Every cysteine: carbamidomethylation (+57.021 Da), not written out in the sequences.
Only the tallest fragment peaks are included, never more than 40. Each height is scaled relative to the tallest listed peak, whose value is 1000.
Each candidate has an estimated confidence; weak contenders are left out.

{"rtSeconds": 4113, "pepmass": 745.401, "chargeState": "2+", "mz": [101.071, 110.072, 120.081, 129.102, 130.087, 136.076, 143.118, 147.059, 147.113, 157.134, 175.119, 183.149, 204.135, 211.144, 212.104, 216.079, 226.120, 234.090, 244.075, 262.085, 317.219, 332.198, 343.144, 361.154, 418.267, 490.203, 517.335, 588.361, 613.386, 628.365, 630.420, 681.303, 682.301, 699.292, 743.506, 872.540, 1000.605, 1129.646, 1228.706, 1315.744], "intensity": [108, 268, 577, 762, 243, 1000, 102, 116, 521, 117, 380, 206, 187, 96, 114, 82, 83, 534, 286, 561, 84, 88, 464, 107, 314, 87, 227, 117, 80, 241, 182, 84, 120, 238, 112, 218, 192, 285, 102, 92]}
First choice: [Carbamyl]-MSVEQEILVTGIK [0.99]
Mods: carbamylation on the N-terminus
Chemical formula: C64H112N16O22S
Monoisotopic mass: 1488.7858 Da
Source protein: ATP synthase F(1) complex subunit beta, mitochondrial (ATP5F1B, P06576)
Location: 176-188
Precursor neutral mass: 1488.787 Da
Order not shown by the fragments: G11-I12
Assignments: 101.071 = imm Q; 129.102 = y1-H2O; 130.087 = y1-NH3; 147.059 = a1; 147.113 = y1; 234.090 = a2; 244.075 = b2-H2O; 262.085 = b2; 317.219 = y3; 343.144 = b3-H2O; 361.154 = b3; 418.267 = y4; 490.203 = b4; 517.335 = y5; 613.386 = y6-NH3; 630.420 = y6; 743.506 = y7; 872.540 = y8; 1000.605 = y9; 1129.646 = y10; 1228.706 = y11; 1315.744 = y12

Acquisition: Species of origin: Homo sapiens. The sample: material: liver tissue; method: LC-MS/MS, Q Exactive HF. Fragmentation by HCD.